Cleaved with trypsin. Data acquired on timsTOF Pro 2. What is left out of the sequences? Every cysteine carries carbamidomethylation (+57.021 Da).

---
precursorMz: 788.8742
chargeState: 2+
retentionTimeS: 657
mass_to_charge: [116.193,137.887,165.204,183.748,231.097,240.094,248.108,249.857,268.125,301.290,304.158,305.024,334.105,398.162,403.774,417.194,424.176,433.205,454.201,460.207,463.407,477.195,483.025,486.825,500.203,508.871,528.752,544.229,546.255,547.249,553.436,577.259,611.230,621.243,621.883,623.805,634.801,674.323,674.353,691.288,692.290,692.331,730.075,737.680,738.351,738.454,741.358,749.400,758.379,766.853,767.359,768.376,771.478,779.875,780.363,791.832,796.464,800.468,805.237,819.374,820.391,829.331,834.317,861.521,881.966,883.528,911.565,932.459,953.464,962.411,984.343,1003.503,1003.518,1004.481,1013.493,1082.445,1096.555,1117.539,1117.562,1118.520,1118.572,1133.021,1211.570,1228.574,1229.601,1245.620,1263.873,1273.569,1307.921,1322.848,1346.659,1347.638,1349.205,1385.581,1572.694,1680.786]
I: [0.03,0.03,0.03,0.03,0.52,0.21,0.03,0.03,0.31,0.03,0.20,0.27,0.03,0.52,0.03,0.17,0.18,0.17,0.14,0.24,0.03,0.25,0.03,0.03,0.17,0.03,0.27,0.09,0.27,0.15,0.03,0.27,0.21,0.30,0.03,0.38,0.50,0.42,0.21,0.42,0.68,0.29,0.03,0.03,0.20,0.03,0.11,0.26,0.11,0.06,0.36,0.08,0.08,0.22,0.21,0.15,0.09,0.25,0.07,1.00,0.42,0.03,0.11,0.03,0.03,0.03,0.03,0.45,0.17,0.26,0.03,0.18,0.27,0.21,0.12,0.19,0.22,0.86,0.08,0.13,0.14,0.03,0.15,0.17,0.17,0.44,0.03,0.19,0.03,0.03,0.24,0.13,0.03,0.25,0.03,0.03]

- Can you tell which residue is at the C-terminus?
  That is arginine (R).

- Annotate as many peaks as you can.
  231.097,b2
304.158,y2
433.205,y3
460.207,b4
544.229,y4-H2O
691.288,y5
738.351,y12^2+
758.379,b7
779.875,p-H2O^2+
780.363,p-NH3^2+
819.374,y6
932.459,y7
1003.503,y8
1117.539,y9
1228.574,y10-NH3
1245.620,y10
1273.569,b11
1346.659,y11
1385.581,b12-NH3

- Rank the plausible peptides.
  TETQNALKEEEER, probability 99%